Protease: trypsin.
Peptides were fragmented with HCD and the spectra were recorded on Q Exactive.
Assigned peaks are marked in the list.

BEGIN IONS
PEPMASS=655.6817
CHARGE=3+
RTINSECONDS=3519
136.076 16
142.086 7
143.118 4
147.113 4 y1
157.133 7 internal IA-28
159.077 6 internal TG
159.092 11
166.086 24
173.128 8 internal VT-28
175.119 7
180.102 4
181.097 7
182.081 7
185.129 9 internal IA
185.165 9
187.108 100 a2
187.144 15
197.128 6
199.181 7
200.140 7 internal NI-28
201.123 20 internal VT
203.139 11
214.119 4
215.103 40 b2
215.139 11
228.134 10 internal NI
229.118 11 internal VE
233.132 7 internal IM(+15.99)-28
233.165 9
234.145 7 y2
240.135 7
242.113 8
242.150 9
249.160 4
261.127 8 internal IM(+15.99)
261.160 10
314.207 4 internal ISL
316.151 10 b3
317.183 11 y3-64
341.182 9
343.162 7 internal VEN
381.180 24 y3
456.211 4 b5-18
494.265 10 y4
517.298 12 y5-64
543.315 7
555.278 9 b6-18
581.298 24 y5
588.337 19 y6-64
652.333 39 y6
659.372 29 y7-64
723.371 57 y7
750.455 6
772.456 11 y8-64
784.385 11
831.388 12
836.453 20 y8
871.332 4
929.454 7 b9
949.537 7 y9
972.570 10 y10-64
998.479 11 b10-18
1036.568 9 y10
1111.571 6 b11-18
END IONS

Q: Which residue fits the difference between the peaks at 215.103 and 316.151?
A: The residue matching the gap of 101.048 is threonine (T), residue mass 101.048.

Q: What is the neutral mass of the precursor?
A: 1964.023 Da = 3 × (m/z − 1.00728).

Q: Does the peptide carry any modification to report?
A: Yes, the peptide has oxidation on M17.

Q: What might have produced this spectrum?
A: DVTGTVENISLIAASIM(+15.99)SK
Reliability: confident

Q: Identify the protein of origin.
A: Pyrimidine-nucleoside phosphorylase (pdp, L7VRC3, Thermoclostridium stercorarium), residues 169 to 187.

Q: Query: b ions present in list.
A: b2, b3 and b9.